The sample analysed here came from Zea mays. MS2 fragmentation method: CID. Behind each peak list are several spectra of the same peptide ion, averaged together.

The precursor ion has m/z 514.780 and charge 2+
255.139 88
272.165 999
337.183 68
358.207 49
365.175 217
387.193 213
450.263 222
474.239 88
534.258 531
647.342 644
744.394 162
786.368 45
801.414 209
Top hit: QVGPLFDPR (prob. 0.99)
Mods: none
Monoisotopic mass: 1027.5451 Da
Share of listed intensity explained: 88%
Cleavages seen: 6 of 8
Order not shown by the fragments: Q1-V2, P8-R9
Fragment matches: y2 = 272.165, y5 = 647.342, y4 = 534.258, b4-17 = 365.175, y3 = 387.193, y7 = 801.414, y6 = 744.394, y2-17 = 255.139, internal PLF = 358.207